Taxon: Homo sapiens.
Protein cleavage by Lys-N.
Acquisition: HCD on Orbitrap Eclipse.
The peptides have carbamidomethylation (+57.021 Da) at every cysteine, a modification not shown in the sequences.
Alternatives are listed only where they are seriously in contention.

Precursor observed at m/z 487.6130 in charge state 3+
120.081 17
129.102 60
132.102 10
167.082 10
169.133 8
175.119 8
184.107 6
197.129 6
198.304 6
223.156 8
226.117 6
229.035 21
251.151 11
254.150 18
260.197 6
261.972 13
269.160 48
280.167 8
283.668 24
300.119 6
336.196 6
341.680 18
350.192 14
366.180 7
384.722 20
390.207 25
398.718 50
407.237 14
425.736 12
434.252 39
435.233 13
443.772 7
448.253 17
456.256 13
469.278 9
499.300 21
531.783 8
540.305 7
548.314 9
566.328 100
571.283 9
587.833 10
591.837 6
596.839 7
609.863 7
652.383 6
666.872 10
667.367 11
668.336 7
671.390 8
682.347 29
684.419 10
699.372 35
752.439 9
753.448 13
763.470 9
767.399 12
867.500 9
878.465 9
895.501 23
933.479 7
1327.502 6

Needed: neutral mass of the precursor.
1459.817 Da, obtained as 3 × (m/z − 1.00728).

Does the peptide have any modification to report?
The answer is no.

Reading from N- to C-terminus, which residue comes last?
L/I = leucine or isoleucine.

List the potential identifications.
#1 KDVREAPVPSLHL, 0.99

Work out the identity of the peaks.
y1 132.102, int. PV-CO 169.133, int. PV 197.129, b2-H2O 226.117, y2-H2O 251.151, y2 269.160, y5(2+) 283.668, b6-NH3(2+) 341.680, b6(2+) 350.192, b7-NH3(2+) 390.207, b7(2+) 398.718, int. PSLH 435.233, b8(2+) 448.253, int. VREA 456.256, y4 469.278, b4 499.300, b10-NH3(2+) 531.783, y5-H2O 548.314, y5 566.328, b11-H2O(2+) 587.833, b11(2+) 596.839, y12(2+) 666.872, b6-NH3 682.347, b6 699.372, a8 867.500, b8-NH3 878.465, b8 895.501

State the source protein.
Adipose-secreted signaling protein (ADISSP, Q9GZN8), residues 78 to 90.

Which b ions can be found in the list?
b4, b6, b7, b8 and b11.

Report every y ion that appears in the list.
y1, y2, y4, y5 and y12.